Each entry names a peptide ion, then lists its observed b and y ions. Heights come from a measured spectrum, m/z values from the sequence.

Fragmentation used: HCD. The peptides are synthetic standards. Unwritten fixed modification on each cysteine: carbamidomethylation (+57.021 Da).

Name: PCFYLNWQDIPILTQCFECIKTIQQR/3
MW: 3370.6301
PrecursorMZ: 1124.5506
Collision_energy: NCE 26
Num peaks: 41
175.119 9 y1
258.091 65 b2
303.178 6 y2
387.235 2 y6 2+
405.159 52 b3
431.236 26 y3
523.792 6 y8 2+
544.320 10 y4
568.222 49 b4
588.314 4 y9 2+
645.368 27 y5
661.848 4 y10 2+
681.307 40 b5
741.863 6 y11 2+
773.463 19 y6
795.349 28 b6
805.893 10 y12 2+
856.416 21 y13 2+
886.547 5 y7
912.958 18 y14 2+
969.500 3 y15 2+
981.429 16 b7
1018.027 100 y16 2+
1046.578 12 y8
1074.569 33 y17 2+
1109.487 7 b8
1132.082 24 y18 2+
1175.620 8 y9
1196.112 30 y19 2+
1224.514 16 b9
1289.151 24 y20 2+
1322.688 7 y10
1337.598 24 b10
1346.173 34 y21 2+
1402.715 16 y22 2+
1482.719 10 y11
1484.246 6 y23 2+
1547.735 4 b12
1557.781 8 y24 2+
1610.778 6 y12
1711.825 6 y13

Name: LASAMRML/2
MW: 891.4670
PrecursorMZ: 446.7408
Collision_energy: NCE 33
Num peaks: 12
132.102 4 y1
185.128 20 b2
263.142 1 y2
272.160 2 b3
311.164 1 y5 2+
381.193 1 b7 2+
419.243 4 y3
550.284 18 y4
621.321 17 y5
708.353 100 y6
761.380 9 b7
779.390 44 y7

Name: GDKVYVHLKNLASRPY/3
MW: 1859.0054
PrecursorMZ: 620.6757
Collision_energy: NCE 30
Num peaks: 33
173.056 6 b2
182.081 9 y1
279.134 21 y2
301.151 19 b3
400.208 85 b7 2+
400.219 85 b4
435.235 3 y3
456.751 7 b8 2+
474.767 24 y8 2+
520.798 22 b9 2+
522.267 21 y4
531.309 14 y9 2+
577.819 10 b10 2+
593.304 53 y5
599.838 58 y10 2+
634.362 14 b11 2+
649.372 29 y11 2+
662.351 12 b6
669.880 4 b12 2+
706.388 30 y6
713.396 2 b13 2+
730.904 100 y12 2+
780.438 73 y13 2+
791.447 3 b14 2+
799.410 14 b7
820.431 71 y7
844.486 10 y14 2+
912.494 10 b8
948.526 32 y8
1040.589 1 b9
1061.610 14 y9
1198.669 4 y10
1297.738 1 y11

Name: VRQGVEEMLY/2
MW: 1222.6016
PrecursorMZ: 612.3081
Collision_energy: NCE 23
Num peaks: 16
182.081 34 y1
256.177 2 b2
295.165 25 y2
399.709 16 b7 2+
426.206 2 y3
465.229 42 b8 2+
521.771 44 b9 2+
540.325 6 b5
555.248 1 y4
669.368 7 b6
684.291 2 y5
798.410 30 b7
929.451 100 b8
968.439 2 y8
1042.535 50 b9
1124.541 1 y9

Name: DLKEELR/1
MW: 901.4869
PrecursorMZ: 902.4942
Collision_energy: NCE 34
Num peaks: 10
175.119 49 y1
288.203 58 y2
357.213 4 b3
417.246 24 y3
486.256 23 b4
546.288 6 y4
615.298 20 b5
674.383 5 y5
728.383 8 b6
787.467 100 y6

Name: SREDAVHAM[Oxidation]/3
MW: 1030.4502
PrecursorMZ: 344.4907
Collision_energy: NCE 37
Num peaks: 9
166.053 79 y1
237.090 15 y2
244.140 38 b2
373.183 26 b3
374.149 17 y3
473.218 10 y4
488.210 100 b4
559.247 22 b5
658.315 14 b6

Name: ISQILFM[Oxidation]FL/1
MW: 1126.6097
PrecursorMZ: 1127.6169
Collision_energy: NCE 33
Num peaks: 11
201.123 6 b2
279.170 10 y2
329.182 100 b3
426.206 16 y3
442.266 55 b4
555.350 7 b5
573.274 6 y4
702.419 4 b6
849.454 2 b7
996.522 2 b8
1014.533 4 y8

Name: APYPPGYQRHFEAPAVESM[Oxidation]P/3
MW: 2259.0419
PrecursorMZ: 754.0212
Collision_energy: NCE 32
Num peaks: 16
116.071 100 y1
169.097 52 b2
263.106 19 y2
332.160 20 b3
429.213 14 b4
722.344 25 b12 2+
757.856 58 y13 2+
757.862 58 b13 2+
806.389 25 b14 2+
841.907 95 b15 2+
891.442 39 b16 2+
916.425 14 y16 2+
955.963 38 b17 2+
964.952 10 y17 2+
999.479 13 b18 2+
1072.997 7 b19 2+

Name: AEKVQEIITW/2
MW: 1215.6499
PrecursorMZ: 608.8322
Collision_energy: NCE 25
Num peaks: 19
201.087 3 b2
205.097 51 y1
306.145 100 y2
329.182 2 b3
343.179 1 b6 2+
399.721 5 b7 2+
419.229 8 y3
428.250 5 b4
456.263 4 b8 2+
506.787 11 b9 2+
532.313 2 y4
556.309 7 b5
661.356 2 y5
685.352 11 b6
789.414 1 y6
798.436 33 b7
911.520 63 b8
1012.567 35 b9
1016.578 4 y8

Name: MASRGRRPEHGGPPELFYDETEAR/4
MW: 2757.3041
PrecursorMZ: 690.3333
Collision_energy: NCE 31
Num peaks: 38
175.119 11 y1
246.156 14 y2
330.174 1 b6 2+
375.199 5 y3
408.224 1 b7 2+
431.551 6 b12 3+
442.193 6 y7 2+
463.902 27 b13 3+
476.246 22 y4
496.253 7 b14 3+
515.727 4 y8 2+
521.272 4 b9 2+
539.267 100 b15 3+
576.962 94 b16 3+
589.802 3 b10 2+
605.289 35 y5
618.312 2 b11 2+
625.985 40 b17 3+
646.823 10 b12 2+
680.339 10 b18 3+
695.349 2 b13 2+
718.681 19 b19 3+
720.316 73 y6
733.844 2 y12 2+
743.876 1 b14 2+
752.698 1 y19 3+
761.696 7 b20 3+
762.354 3 y13 2+
795.378 3 b21 3+
808.397 59 b15 2+
838.392 2 b22 3+
864.939 39 b16 2+
883.379 69 y7
938.473 23 b17 2+
1030.448 26 y8
1143.532 5 y9
1272.574 2 y10
1369.627 1 y11

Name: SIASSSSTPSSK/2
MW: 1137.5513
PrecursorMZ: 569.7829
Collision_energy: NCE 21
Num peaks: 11
201.123 87 b2
272.160 24 b3
359.193 13 b4
418.230 20 y4
469.725 22 y10 2+
519.277 9 y5
533.257 7 b6
693.341 19 y7
780.373 27 y8
867.405 36 y9
938.443 100 y10

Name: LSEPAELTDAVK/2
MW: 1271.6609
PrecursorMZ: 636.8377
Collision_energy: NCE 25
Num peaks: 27
147.113 6 y1
201.123 18 b2
246.181 2 y2
317.218 3 y3
323.692 1 y6 2+
330.166 12 b3
388.213 1 y7 2+
423.732 3 y8 2+
427.219 1 b4
432.245 3 y4
472.258 100 y9 2+
498.256 2 b5
533.293 11 y5
536.780 14 y10 2+
580.296 1 y11 2+
627.298 2 b6
646.377 11 y6
740.383 1 b7
775.420 6 y7
841.430 1 b8
846.457 6 y8
943.509 60 y9
956.457 1 b9
1027.494 1 b10
1072.552 7 y10
1126.563 1 b11
1159.584 6 y11